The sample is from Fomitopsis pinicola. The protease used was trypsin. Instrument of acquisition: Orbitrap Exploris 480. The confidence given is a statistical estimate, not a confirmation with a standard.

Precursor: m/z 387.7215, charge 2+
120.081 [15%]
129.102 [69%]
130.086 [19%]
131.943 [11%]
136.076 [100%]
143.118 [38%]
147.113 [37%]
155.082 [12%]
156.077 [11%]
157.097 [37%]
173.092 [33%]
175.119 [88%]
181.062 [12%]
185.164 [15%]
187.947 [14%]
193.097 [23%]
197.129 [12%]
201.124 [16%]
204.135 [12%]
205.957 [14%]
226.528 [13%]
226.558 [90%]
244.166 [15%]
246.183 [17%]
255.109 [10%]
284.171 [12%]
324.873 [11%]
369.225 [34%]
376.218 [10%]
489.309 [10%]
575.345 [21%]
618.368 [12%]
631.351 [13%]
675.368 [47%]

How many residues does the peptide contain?
Peptide length = 8 residues.

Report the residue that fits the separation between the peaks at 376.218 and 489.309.
That is a gap of 113.091, so it matches leucine or isoleucine (L/I) (residue mass 113.084).

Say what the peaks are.
ion	m/z
a2	129.102
y1-NH3	130.086
y1	147.113
b2	157.097
y2	204.135
y4	376.218
y5	489.309
y7	675.368

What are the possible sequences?
VGELTAGK (0.99)

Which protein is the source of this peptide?
Carbohydrate kinase PfkB domain-containing protein (DAEQUDRAFT_704536, A0A165T2F9, Daedalea quercina), residues 308 to 315 (not unique: other genes encoding it, 1).

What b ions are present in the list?
b2.